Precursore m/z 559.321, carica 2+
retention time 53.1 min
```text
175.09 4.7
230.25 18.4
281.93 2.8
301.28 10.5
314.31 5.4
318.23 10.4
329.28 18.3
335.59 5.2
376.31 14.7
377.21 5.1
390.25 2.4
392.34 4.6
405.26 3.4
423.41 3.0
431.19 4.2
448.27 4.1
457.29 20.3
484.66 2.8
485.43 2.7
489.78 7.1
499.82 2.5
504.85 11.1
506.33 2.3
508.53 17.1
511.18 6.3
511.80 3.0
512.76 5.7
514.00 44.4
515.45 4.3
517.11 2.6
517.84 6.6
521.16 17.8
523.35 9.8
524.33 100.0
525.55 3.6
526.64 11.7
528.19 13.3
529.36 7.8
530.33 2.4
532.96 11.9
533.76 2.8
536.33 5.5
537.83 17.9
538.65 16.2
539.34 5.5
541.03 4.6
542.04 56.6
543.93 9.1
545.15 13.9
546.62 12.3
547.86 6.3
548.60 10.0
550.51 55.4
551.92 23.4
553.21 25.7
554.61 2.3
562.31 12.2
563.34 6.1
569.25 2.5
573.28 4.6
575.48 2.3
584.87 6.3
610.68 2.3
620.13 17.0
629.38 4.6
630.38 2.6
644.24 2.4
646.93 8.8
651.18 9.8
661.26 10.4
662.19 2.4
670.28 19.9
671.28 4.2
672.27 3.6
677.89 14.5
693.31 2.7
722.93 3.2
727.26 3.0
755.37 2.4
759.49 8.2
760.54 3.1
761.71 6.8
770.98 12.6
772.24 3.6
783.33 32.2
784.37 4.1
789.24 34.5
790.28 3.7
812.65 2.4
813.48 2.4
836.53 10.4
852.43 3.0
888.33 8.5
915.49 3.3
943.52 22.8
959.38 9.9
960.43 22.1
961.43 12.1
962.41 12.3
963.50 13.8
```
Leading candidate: [+229.1629]-VQVNLC[+57.0215]R (0.98)
PTMs: a TMT 6/10/11-plex tag on the N-terminus and carbamidomethylation on C6
Protein's organism: Mus musculus
Ion assignments:
175.09 → y1
448.27 → y3
562.31 → y4
661.26 → y5
789.24 → y6
329.28 → b1
457.29 → b2
670.28 → b4
783.33 → b5
943.52 → b6
431.19 → y3-NH3
545.15 → y4-NH3
644.24 → y5-NH3
539.34 → b3-NH3
301.28 → a1
528.19 → a3
550.51 → prec-H2O(2+)
563.34 → y4 13C
662.19 → y5 13C
671.28 → b4 13C
784.37 → b5 13C
790.28 → y6 13C

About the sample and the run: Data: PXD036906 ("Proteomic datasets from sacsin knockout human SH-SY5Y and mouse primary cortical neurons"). The origin of the sample is Mus musculus. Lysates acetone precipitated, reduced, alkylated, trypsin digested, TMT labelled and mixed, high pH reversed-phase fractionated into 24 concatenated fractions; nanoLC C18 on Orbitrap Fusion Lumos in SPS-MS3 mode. The proteins were cleaved with trypsin. Ions fragmented via CID. Fragments were measured at unit resolution, so match them within 0.5 m/z.